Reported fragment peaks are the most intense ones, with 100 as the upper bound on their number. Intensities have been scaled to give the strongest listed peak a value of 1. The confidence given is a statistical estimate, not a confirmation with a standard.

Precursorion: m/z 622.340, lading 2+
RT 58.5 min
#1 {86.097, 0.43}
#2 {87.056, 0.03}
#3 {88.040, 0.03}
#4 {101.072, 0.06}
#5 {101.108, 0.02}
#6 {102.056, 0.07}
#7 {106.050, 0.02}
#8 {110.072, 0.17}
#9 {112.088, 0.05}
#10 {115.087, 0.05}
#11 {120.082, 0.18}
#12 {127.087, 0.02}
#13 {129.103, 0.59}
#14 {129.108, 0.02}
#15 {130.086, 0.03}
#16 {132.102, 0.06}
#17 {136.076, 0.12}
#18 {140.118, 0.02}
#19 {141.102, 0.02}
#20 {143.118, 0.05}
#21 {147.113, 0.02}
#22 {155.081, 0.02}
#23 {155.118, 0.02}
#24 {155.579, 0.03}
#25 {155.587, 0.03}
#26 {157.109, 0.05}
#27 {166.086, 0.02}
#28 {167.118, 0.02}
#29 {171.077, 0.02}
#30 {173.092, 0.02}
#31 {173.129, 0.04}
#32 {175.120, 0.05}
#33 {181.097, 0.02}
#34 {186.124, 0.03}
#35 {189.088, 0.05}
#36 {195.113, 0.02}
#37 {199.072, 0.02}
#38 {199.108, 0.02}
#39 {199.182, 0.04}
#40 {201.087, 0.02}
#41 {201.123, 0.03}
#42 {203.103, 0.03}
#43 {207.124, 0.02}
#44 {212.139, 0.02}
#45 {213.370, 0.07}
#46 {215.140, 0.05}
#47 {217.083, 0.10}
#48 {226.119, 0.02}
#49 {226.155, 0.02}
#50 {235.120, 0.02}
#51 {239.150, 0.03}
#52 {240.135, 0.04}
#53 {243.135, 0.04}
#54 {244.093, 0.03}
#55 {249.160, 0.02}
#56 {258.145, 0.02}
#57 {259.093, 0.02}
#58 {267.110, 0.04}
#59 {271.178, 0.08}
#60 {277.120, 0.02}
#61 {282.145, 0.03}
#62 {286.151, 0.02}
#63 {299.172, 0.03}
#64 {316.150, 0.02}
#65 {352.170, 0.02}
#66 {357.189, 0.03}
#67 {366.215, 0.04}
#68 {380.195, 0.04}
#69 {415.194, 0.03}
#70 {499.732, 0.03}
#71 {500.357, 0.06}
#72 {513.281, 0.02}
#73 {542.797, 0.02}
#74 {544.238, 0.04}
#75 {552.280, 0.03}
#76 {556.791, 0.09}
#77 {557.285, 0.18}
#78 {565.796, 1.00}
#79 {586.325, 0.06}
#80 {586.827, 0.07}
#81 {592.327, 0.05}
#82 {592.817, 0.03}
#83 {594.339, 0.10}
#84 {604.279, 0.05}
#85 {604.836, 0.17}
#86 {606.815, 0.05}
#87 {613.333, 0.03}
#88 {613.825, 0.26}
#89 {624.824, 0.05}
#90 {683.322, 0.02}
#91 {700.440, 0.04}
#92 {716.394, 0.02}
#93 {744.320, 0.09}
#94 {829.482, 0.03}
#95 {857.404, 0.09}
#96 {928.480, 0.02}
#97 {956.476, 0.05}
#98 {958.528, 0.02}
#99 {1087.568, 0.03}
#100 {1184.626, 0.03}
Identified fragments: y1 132.10, y4 500.36, y6 700.44, y7 829.48, y8 958.53, y9 1087.57, b2 286.15, b3 415.19, b4 544.24, b6 744.32, b7 857.40, b8 956.48, b9²⁺ 556.79, y2-NH3 271.18, a8 928.48, parent-H2O²⁺ 613.33, parent-NH3²⁺ 613.83, Imm-L/I 86.10, Imm-E 102.06, Imm-R-NH3 112.09
First choice: REEEAELVRL
Confidence: firm
Share of listed intensity explained: 25% | Bond coverage: 8 of 9 | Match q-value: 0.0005 | Taxon: Homo sapiens | Neutral mass: 1242.665 Da | Residues whose order the peaks leave open: A5-E6

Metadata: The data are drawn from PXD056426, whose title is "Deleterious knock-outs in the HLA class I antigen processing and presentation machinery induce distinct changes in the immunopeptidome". The sample material stems from Homo sapiens. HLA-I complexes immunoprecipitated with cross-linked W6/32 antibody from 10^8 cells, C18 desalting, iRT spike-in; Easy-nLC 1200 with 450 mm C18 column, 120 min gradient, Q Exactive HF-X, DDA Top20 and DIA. Sample conditions: strain: HAP1; material: cultured cells; extract: HLA class I immunopeptides (W6/32 immunoprecipitation). Which protease was used? None; the peptides were measured undigested. Spectra were acquired by HCD fragmentation.